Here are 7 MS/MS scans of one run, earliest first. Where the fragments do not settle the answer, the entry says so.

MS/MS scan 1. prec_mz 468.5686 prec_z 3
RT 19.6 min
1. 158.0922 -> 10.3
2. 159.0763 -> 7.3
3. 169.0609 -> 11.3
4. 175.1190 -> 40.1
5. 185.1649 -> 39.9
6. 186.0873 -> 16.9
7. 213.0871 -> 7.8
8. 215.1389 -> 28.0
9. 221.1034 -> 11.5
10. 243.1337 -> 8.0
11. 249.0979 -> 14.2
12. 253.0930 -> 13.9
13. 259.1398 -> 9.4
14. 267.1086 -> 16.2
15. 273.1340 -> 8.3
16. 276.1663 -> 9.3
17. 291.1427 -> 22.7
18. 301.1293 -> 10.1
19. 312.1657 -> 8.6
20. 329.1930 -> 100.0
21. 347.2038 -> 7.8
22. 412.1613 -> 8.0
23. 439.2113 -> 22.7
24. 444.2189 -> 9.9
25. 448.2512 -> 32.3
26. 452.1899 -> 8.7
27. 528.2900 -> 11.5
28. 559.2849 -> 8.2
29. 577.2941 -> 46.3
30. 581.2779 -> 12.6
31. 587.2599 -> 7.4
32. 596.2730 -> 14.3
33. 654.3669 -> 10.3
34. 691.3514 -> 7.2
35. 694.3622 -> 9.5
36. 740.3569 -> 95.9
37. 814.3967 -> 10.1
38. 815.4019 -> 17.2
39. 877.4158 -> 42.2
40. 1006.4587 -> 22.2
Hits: unknown
Precursor neutral mass: 1402.684 Da

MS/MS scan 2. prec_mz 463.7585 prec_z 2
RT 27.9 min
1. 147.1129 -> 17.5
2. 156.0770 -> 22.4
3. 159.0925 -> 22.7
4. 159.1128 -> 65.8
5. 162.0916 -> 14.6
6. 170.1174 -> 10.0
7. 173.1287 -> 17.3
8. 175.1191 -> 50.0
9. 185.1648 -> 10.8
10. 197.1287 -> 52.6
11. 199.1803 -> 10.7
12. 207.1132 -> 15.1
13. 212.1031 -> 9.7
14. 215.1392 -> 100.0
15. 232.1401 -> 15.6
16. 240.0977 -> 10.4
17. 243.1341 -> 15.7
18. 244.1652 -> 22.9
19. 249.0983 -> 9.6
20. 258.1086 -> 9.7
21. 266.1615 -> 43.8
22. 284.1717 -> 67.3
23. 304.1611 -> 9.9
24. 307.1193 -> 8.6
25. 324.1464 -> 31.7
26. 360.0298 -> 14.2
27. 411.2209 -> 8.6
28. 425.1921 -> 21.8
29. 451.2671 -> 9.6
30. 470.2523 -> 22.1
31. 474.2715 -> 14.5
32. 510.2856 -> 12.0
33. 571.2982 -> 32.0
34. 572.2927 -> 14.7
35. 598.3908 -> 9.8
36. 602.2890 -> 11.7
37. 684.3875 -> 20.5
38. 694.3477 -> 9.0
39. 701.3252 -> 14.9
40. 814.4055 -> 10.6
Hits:
1. ELLTWHK: 0.85
Monoisotopic mass: 925.5022 Da; Error: +0.3 ppm; Bond coverage: 5 of 6; Precursor neutral mass: 925.502 Da
Annotation:
1. 147.1129 -> 17.5 [y1]
2. 156.0770 -> 22.4 [?]
3. 159.0925 -> 22.7 [immonium W]
4. 159.1128 -> 65.8 [?]
5. 162.0916 -> 14.6 [?]
6. 170.1174 -> 10.0 [?]
7. 173.1287 -> 17.3 [?]
8. 175.1191 -> 50.0 [?]
9. 185.1648 -> 10.8 [?]
10. 197.1287 -> 52.6 [?]
11. 199.1803 -> 10.7 [?]
12. 207.1132 -> 15.1 [?]
13. 212.1031 -> 9.7 [?]
14. 215.1392 -> 100.0 [a2]
15. 232.1401 -> 15.6 [?]
16. 240.0977 -> 10.4 [?]
17. 243.1341 -> 15.7 [b2]
18. 244.1652 -> 22.9 [?]
19. 249.0983 -> 9.6 [?]
20. 258.1086 -> 9.7 [?]
21. 266.1615 -> 43.8 [y2-H2O]
22. 284.1717 -> 67.3 [y2]
23. 304.1611 -> 9.9 [?]
24. 307.1193 -> 8.6 [?]
25. 324.1464 -> 31.7 [?]
26. 360.0298 -> 14.2 [?]
27. 411.2209 -> 8.6 [?]
28. 425.1921 -> 21.8 [internal TWH]
29. 451.2671 -> 9.6 [?]
30. 470.2523 -> 22.1 [y3]
31. 474.2715 -> 14.5 [?]
32. 510.2856 -> 12.0 [?]
33. 571.2982 -> 32.0 [y4]
34. 572.2927 -> 14.7 [?]
35. 598.3908 -> 9.8 [?]
36. 602.2890 -> 11.7 [?]
37. 684.3875 -> 20.5 [y5]
38. 694.3477 -> 9.0 [?]
39. 701.3252 -> 14.9 [?]
40. 814.4055 -> 10.6 [?]

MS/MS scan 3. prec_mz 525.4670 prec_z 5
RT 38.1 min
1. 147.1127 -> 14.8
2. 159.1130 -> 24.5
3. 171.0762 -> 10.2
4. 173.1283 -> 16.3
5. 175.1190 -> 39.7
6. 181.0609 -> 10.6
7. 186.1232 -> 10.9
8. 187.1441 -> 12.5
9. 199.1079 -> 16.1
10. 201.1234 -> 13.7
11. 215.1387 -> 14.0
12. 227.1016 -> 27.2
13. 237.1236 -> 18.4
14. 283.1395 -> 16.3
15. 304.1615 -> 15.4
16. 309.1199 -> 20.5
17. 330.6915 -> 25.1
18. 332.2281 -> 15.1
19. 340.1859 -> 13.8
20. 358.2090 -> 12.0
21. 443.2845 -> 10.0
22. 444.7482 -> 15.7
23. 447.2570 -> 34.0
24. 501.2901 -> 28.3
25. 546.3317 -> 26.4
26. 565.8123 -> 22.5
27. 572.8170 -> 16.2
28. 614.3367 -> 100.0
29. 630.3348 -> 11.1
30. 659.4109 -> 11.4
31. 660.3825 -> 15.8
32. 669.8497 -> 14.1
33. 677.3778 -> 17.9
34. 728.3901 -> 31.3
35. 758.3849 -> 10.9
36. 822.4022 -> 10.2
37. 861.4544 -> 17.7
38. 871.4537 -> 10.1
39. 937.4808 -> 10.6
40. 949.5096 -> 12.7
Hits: none found
Precursor neutral mass: 2622.299 Da

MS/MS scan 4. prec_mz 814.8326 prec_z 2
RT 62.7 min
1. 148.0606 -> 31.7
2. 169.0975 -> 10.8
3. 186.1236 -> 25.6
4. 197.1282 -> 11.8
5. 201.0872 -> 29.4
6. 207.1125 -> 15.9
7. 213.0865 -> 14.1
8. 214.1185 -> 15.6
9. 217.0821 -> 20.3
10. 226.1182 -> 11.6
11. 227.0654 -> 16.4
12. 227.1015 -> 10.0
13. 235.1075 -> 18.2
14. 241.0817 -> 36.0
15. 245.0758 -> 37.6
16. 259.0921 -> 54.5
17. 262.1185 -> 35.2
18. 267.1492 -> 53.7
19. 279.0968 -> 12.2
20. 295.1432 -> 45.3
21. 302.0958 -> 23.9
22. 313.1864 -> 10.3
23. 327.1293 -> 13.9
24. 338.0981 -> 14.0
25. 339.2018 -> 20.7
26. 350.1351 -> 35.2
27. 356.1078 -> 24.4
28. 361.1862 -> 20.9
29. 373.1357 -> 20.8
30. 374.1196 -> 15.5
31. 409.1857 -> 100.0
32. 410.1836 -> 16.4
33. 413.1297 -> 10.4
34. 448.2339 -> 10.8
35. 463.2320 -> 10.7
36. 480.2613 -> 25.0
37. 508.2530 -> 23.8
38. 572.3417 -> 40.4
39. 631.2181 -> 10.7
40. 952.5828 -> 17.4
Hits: no peptide assigned
Precursor neutral mass: 1627.651 Da

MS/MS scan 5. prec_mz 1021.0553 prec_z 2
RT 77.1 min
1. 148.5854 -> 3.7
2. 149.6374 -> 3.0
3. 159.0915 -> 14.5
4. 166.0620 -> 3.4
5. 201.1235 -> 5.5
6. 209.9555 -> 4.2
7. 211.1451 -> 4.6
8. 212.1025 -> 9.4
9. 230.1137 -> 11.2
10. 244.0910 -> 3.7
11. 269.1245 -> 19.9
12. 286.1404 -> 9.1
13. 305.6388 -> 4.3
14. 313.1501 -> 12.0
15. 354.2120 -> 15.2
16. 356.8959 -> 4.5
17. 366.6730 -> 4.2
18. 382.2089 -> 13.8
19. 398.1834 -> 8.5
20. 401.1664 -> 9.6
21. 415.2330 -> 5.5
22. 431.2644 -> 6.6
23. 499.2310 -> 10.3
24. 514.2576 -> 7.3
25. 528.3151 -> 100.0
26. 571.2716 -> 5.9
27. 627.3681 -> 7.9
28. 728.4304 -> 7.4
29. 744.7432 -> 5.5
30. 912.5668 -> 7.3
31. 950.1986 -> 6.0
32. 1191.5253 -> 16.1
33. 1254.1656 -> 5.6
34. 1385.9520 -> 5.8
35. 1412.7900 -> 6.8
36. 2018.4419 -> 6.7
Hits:
1. WTQTIGDLDVAITVPGNLK: 0.60
Precursor neutral mass: 2040.096 Da
Annotation:
1. 148.5854 -> 3.7 [?]
2. 149.6374 -> 3.0 [?]
3. 159.0915 -> 14.5 [immonium W]
4. 166.0620 -> 3.4 [?]
5. 201.1235 -> 5.5 [internal TV]
6. 209.9555 -> 4.2 [?]
7. 211.1451 -> 4.6 [?]
8. 212.1025 -> 9.4 [internal TQ-H2O]
9. 230.1137 -> 11.2 [internal TQ]
10. 244.0910 -> 3.7 [?]
11. 269.1245 -> 19.9 [internal PGN]
12. 286.1404 -> 9.1 [internal IGD]
13. 305.6388 -> 4.3 [?]
14. 313.1501 -> 12.0 [?]
15. 354.2120 -> 15.2 [?]
16. 356.8959 -> 4.5 [?]
17. 366.6730 -> 4.2 [?]
18. 382.2089 -> 13.8 [internal PGNL]
19. 398.1834 -> 8.5 [b3-H2O]
20. 401.1664 -> 9.6 [internal GDLD]
21. 415.2330 -> 5.5 [?]
22. 431.2644 -> 6.6 [y4]
23. 499.2310 -> 10.3 [b4-H2O]
24. 514.2576 -> 7.3 [?]
25. 528.3151 -> 100.0 [y5]
26. 571.2716 -> 5.9 [?]
27. 627.3681 -> 7.9 [?]
28. 728.4304 -> 7.4 [y7]
29. 744.7432 -> 5.5 [?]
30. 912.5668 -> 7.3 [y9]
31. 950.1986 -> 6.0 [?]
32. 1191.5253 -> 16.1 [?]
33. 1254.1656 -> 5.6 [?]
34. 1385.9520 -> 5.8 [?]
35. 1412.7900 -> 6.8 [?]
36. 2018.4419 -> 6.7 [?]

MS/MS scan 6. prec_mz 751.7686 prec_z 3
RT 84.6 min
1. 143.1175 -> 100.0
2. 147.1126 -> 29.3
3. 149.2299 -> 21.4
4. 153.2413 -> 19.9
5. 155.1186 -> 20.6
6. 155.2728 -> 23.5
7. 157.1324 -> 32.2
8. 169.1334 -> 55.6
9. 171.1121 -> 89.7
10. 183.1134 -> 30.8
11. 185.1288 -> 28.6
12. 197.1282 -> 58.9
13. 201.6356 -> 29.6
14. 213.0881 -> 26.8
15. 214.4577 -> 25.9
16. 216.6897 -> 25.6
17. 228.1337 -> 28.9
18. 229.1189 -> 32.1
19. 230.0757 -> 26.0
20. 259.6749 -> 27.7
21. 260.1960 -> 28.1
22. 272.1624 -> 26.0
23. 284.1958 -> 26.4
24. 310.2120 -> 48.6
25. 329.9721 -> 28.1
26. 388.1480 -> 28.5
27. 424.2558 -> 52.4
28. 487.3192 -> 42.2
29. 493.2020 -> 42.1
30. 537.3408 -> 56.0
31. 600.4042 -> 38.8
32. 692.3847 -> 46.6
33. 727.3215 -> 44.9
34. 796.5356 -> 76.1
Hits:
1. AVIADEGGDQKLFLPVINLLK: 0.90
Monoisotopic mass: 2252.2780 Da; Error: +2.6 ppm; Bond coverage: 7 of 20; Precursor neutral mass: 2252.284 Da
Annotation:
1. 143.1175 -> 100.0 [a2]
2. 147.1126 -> 29.3 [y1]
3. 149.2299 -> 21.4 [?]
4. 153.2413 -> 19.9 [?]
5. 155.1186 -> 20.6 [?]
6. 155.2728 -> 23.5 [?]
7. 157.1324 -> 32.2 [?]
8. 169.1334 -> 55.6 [?]
9. 171.1121 -> 89.7 [b2]
10. 183.1134 -> 30.8 [?]
11. 185.1288 -> 28.6 [?]
12. 197.1282 -> 58.9 [?]
13. 201.6356 -> 29.6 [?]
14. 213.0881 -> 26.8 [?]
15. 214.4577 -> 25.9 [?]
16. 216.6897 -> 25.6 [?]
17. 228.1337 -> 28.9 [?]
18. 229.1189 -> 32.1 [?]
19. 230.0757 -> 26.0 [internal GGD]
20. 259.6749 -> 27.7 [?]
21. 260.1960 -> 28.1 [y2]
22. 272.1624 -> 26.0 [?]
23. 284.1958 -> 26.4 [b3]
24. 310.2120 -> 48.6 [internal LPV]
25. 329.9721 -> 28.1 [?]
26. 388.1480 -> 28.5 [?]
27. 424.2558 -> 52.4 [internal PVIN]
28. 487.3192 -> 42.2 [y4]
29. 493.2020 -> 42.1 [?]
30. 537.3408 -> 56.0 [internal PVINL]
31. 600.4042 -> 38.8 [y5]
32. 692.3847 -> 46.6 [?]
33. 727.3215 -> 44.9 [?]
34. 796.5356 -> 76.1 [y7]

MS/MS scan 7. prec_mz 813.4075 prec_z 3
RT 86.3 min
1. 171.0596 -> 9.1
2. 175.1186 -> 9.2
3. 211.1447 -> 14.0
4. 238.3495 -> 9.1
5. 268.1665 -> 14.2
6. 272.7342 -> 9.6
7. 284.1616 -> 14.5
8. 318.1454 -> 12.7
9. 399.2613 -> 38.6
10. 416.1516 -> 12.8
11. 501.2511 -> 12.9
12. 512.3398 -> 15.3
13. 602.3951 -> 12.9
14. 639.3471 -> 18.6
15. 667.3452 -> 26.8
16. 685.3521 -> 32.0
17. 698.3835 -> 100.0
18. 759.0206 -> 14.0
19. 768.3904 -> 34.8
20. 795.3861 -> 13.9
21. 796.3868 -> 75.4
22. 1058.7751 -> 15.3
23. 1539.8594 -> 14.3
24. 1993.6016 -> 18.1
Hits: unknown
Precursor neutral mass: 2437.201 Da

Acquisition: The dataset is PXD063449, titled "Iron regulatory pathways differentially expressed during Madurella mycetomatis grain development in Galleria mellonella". Source species: Madurella mycetomatis. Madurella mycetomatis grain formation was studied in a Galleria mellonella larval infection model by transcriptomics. Experimental condition: strain: MM55; material: mycelia; treatment: iron limitation; time: 7 days; medium: iron-deplete yeast nitrogen base with glucose and glutamine, pH 6.5; extract: SDS lysate, FASP tryptic digest. Digestion enzyme: trypsin. MS instrument: Q Exactive | fragmentation: HCD.